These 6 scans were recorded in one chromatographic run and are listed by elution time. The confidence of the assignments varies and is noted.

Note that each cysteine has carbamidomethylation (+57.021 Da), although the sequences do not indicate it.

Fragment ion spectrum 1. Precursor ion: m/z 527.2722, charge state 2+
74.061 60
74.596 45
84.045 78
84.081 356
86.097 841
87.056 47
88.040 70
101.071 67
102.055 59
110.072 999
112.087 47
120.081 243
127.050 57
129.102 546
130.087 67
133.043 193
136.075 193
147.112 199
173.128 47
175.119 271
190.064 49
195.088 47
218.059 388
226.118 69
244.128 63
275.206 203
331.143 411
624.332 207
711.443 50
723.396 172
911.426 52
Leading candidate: CGLVSFDKK
Posterior probability: 85%
Alternatives: another sequence or form 15%
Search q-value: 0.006 | Precursor neutral mass: 1052.530 Da | Residues the ladder does not order: C1-G2, S5-D7
Fragment annotation:
147.112	y1
275.206	y2
624.332	y5
723.396	y6
218.059	b2
331.143	b3
129.102	y1-H2O
130.087	y1-NH3
133.043	a1
190.064	a2
244.128	int(DK)
84.081	immonium K-NH3
86.097	immonium L/I
88.040	immonium D
120.081	immonium F

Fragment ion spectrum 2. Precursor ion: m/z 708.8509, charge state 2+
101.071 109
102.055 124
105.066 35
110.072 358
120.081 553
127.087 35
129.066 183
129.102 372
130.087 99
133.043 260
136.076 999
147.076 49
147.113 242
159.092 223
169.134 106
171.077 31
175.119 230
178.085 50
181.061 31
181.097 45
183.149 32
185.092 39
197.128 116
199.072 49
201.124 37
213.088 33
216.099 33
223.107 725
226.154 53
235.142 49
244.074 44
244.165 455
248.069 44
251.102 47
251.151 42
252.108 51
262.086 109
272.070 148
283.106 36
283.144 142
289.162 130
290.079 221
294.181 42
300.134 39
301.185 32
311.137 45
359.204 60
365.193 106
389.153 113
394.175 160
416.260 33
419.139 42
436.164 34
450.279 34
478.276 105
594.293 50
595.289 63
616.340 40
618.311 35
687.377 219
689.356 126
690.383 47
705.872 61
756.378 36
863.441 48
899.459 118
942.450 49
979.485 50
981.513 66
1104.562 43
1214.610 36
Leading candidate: unknown
Precursor neutral mass: 1415.687 Da

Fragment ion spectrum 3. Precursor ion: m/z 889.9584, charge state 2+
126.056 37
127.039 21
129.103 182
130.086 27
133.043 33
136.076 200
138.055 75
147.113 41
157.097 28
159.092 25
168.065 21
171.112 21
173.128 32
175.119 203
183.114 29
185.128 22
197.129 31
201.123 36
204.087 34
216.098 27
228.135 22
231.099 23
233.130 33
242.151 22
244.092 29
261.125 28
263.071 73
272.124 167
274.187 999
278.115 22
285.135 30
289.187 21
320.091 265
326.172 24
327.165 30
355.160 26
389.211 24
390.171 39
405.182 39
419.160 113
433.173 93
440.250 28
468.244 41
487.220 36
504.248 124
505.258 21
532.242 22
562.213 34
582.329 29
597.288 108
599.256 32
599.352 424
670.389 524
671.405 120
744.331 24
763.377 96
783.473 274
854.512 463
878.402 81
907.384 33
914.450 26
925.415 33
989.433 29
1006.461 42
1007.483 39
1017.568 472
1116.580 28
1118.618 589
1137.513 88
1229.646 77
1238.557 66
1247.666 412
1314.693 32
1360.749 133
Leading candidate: no peptide assigned
Precursor neutral mass: 1777.902 Da

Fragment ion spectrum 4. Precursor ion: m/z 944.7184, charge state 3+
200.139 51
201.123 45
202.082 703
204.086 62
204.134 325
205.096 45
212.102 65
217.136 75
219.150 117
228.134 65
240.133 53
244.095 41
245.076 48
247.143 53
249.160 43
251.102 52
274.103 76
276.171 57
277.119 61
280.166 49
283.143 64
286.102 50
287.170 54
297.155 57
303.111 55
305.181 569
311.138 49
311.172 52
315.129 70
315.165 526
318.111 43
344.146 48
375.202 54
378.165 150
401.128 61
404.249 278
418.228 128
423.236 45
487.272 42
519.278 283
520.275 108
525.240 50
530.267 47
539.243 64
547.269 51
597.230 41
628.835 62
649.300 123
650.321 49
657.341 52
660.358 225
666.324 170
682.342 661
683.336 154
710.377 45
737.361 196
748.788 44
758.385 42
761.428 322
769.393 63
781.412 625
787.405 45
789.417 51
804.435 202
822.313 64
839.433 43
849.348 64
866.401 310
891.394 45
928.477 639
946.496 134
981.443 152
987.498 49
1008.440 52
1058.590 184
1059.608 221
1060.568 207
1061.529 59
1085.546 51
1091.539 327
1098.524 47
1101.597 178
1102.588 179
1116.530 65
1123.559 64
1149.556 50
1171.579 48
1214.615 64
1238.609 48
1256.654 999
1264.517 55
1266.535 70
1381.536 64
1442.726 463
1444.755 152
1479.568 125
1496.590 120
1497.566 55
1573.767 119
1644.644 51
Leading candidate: unidentified
Precursor neutral mass: 2831.133 Da

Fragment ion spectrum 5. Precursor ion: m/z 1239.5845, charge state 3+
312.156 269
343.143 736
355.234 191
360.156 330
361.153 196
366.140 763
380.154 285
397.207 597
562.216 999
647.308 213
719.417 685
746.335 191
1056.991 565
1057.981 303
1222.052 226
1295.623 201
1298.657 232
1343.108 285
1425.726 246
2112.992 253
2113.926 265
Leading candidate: unidentified
Precursor neutral mass: 3715.732 Da

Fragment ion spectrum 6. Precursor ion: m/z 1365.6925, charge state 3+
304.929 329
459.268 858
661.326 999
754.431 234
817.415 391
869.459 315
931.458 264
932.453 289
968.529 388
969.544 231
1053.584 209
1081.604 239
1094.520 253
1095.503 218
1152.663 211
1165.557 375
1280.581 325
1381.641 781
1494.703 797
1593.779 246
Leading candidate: not identified
Precursor neutral mass: 4094.056 Da

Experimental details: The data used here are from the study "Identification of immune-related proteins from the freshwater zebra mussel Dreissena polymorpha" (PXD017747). Sampled organism(s): Dreissena polymorpha. The digestion used trypsin. Mass spectrometer used: Q Exactive HF.